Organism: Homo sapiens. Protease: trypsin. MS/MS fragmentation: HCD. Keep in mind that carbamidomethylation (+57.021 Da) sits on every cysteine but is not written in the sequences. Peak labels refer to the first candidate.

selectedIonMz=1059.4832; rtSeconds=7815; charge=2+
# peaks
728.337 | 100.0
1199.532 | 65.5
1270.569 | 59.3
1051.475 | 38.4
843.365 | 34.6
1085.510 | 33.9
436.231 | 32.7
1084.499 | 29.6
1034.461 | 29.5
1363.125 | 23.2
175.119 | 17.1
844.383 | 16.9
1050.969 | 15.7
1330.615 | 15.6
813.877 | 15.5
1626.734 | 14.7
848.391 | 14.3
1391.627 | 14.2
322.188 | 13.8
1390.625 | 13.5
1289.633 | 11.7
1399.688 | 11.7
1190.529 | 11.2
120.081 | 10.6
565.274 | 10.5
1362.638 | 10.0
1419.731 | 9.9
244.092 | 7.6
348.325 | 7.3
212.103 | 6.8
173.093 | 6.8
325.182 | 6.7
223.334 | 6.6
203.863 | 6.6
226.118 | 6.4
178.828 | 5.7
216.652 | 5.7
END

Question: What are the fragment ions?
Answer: 175.119 y1+ | 322.188 y2+ | 436.231 y3+ | 565.274 y4+ | 728.337 y5+ | 843.365 y6+ | 1084.499 y8+ | 1199.532 y9+ | 1270.569 y10+ | 813.877 y14++ | 173.093 b2+ | 848.391 b9+ | 1034.461 b11+ | 1390.625 b14+ | 212.103 b3-H2O+ | 1362.638 a14+ | 1050.969 p-NH3++ | 244.092 internal-DQ | 120.081 imm(F) | 1051.475 p-NH3++ isotope | 1085.510 y8+ isotope | 1391.627 b14+ isotope

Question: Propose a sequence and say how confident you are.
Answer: ATGFDGGNKADQLDYENFR
Match confidence: 99%
Runners-up: none close

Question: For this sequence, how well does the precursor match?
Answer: The expected m/z is 1059.4798, making the error +3.2 ppm.

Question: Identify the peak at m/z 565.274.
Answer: m/z 565.274 represents y4+, namely the last 4 residues (ENFR), charge 1+.

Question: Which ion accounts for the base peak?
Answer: The peak at m/z 728.337 comes from y5+, that is, the last 5 residues (YENFR), charge 1+.